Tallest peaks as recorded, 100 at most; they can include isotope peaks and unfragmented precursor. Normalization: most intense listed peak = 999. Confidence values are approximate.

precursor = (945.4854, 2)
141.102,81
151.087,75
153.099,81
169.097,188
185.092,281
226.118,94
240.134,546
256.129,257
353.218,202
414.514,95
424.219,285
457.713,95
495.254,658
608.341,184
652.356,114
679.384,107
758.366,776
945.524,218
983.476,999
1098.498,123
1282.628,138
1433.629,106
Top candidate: [Acetyl]-AAAPAALALDPQPQEEQK
Assignment confidence: 99%
Molecular formula: C82H132N22O29
Calculated mass: 1888.9531 Da
Precursor mass error: +1.7 ppm
Explained intensity: 86%
Bonds covered: 9 of 17
Observed mass: 1888.956 Da
Fragment matches: 758.366 is y6, 983.476 is y8 +PQ, 1098.498 is y9 +D, 1282.628 is y11 +AL, 185.092 is b2 +[Acetyl]-AA, 256.129 is b3 +A, 424.219 is b5 +PA, 495.254 is b6 +A, 608.341 is b7 +L, 679.384 is b8 +A, 141.102 is internal AP-CO, 169.097 is internal AP, 226.118 is internal PQ, 240.134 is internal AAP, 353.218 is internal PAAL

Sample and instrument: This one is from Rattus norvegicus. The digesting enzyme was trypsin. Instrument: Q Exactive.